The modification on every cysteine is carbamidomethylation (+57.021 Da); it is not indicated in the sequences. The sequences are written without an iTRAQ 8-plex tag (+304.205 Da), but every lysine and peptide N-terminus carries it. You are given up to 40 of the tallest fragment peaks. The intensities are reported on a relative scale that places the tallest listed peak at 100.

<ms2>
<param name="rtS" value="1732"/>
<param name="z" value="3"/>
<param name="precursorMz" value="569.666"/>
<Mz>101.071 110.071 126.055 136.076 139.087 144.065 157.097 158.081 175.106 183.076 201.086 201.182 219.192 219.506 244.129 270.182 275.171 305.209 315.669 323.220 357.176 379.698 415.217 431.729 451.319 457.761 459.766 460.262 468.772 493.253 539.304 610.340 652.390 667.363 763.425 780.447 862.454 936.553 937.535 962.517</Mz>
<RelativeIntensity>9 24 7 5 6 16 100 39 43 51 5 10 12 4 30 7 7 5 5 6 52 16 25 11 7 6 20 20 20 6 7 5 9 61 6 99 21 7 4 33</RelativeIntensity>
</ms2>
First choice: MGHAGAIISGGK
Estimated confidence: 0.90
Mods: only the fixed ones | Theoretical neutral mass: 1705.9759 Da | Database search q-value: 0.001 | Species: Penaeus vannamei | Precursor neutral mass: 1705.976 Da | Order not fixed by the main ion series: M1-H3, A4-G5, S9-G11
Interpreted peaks:
  451.32 y1
  652.39 y4
  315.67 b3 2+
  379.70 b5 2+
  415.22 b6 2+
  110.07 Imm-H

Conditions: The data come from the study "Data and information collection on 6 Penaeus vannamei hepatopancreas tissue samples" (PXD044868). Organism: Penaeus vannamei. Sample details: material: hepatopancreas; treatment: white spot syndrome virus infection; time: 12 h post infection. Proteolysis: trypsin. The instrument was Q Exactive HF.